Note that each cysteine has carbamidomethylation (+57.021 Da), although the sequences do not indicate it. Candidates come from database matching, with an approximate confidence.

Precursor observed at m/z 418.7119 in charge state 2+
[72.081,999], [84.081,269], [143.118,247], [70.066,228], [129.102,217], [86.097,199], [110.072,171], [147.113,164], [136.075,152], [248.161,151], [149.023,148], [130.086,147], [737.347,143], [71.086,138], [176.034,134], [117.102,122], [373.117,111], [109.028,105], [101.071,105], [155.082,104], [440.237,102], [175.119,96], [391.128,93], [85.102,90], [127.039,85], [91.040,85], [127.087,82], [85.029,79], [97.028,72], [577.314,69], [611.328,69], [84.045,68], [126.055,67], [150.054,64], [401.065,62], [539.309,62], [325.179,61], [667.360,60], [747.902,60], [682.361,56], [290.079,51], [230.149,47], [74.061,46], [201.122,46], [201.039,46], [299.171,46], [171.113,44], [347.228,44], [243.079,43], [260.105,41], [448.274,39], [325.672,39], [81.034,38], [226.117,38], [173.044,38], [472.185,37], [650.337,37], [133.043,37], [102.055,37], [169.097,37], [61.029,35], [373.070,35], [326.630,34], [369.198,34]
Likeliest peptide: VCETVTK
Conf.: firm
Also possible: n/a
Elemental formula: C34H61N9O13S | Calculated mass: 835.4110 Da | Precursor mass error: -2.0 ppm | Matched intensity: 42% | Cleavages seen: 6 of 6 | Protein: Probable ATP-dependent 6-phosphofructokinase (PF3D7_0915400, Q8I2Z8) | Taxon: Plasmodium falciparum | Precursor neutral mass: 835.409 Da | Order not shown by the fragments: none
Assigned peaks:
- immonium V, 72.081
- immonium T, 74.061
- immonium E-H2O, 84.045
- immonium K-NH3, 84.081
- immonium E, 102.055
- y1-H2O, 129.102
- y1-NH3, 130.086
- immonium C(cam), 133.043
- y1, 147.113
- y2-H2O, 230.149
- y2, 248.161
- b2, 260.105
- y3, 347.228
- internal-CET-H2O, 373.117
- internal-CET, 391.128
- y4, 448.274
- b4-H2O, 472.185
- y5, 577.314
- y6, 737.347

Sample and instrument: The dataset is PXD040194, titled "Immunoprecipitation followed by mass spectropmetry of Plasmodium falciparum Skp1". The sample was obtained from Plasmodium falciparum 3D7. Digestion was done with trypsin. Fragmentation was carried out by HCD, with Q Exactive HF as the instrument.